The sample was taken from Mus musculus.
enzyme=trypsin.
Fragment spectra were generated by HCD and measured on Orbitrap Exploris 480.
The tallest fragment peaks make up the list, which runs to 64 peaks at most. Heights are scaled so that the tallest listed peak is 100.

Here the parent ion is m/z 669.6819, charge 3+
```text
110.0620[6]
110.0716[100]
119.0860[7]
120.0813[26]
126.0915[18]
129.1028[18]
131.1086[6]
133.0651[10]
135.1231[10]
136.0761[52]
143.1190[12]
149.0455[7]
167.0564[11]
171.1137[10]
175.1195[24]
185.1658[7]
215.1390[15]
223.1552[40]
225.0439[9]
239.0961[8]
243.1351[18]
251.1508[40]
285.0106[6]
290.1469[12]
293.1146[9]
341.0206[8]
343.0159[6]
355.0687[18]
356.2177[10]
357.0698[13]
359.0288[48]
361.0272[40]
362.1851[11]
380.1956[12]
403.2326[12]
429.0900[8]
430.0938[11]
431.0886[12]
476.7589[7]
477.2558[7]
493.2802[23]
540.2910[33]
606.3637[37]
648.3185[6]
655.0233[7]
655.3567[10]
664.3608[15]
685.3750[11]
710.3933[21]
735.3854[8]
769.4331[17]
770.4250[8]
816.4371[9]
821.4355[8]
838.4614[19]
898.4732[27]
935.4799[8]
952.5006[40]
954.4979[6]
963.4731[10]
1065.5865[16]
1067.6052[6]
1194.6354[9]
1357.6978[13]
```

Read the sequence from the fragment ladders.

For the precursor at m/z 669.6819 in charge state 3+, the neutral mass is 2006.024 Da.

Stepping through the y ions from the C-terminus, beginning from water plus a proton (19.018):
y1 175.1195: +156.1017 = R
y2 290.1469: +115.0274 = D
y3 403.2326: +113.0857 = L/I
y4 540.2910: +137.0584 = H
Subtract the last y ion from the whole peptide (MH+): 1466.74 = unidentified residues

Start at 1.007 (a proton) and follow the b series from the N-terminus:
b2 251.1508: +250.1435 = perhaps H + L/I (order unknown)
b3 380.1956: +129.0448 = E
b4 493.2802: +113.0846 = L/I
b5 606.3637: +113.0835 = L/I
b6 769.4331: +163.0694 = Y
b7 898.4732: +129.0401 = E

b 898.4732 plus y 540.2910 differs from the neutral mass plus two protons by 569.27 = unidentified residues

That gives [250.1435 Da]ELLYE[569.27 Da]HLDR; these steps do not settle the rest. L is written for L/I.

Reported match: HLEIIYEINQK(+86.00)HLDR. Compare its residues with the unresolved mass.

The gap of 250.1435 is HL, calculated 250.143.
The gap of 569.27 is INQK(+86.00), calculated 569.281.
The peptide's calculated mass is 2006.022 Da.

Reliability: 0.99
Marked peaks:
110.07,immonium H
136.08,immonium Y
175.12,y1
215.14,LE-CO internal
223.16,a2
243.14,LE internal
251.15,b2
290.15,y2
293.11,YE internal
356.22,LEI internal
362.19,b3-H2O
380.20,b3
403.23,y3
493.28,b4
540.29,y4
606.36,b5
769.43,b6
898.47,b7